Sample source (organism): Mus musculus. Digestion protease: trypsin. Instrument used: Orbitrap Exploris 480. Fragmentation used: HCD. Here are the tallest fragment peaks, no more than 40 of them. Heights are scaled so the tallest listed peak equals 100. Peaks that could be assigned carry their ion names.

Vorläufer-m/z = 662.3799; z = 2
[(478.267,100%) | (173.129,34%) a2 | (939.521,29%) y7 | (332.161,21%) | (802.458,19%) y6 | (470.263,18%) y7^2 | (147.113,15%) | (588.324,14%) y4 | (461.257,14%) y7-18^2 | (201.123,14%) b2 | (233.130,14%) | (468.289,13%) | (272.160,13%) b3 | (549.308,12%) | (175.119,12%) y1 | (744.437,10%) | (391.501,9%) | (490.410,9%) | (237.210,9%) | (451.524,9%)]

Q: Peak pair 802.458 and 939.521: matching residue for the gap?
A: Measured gap 137.063 versus residue mass 137.059: a match to histidine (H).

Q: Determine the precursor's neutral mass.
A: Take the m/z, subtract 1.00728, multiply what remains by 2, and you get 1322.745 Da.

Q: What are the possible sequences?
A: TVAIHTLWNIR (prob. 99%)

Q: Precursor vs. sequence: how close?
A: Calc. m/z 662.3802, error -0.5 ppm.

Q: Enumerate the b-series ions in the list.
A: b2 and b3.

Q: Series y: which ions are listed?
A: y1, y4, y6 and y7.

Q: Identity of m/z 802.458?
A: m/z 802.458, ion y6, the last 6 residues (TLWNIR), charge 1+.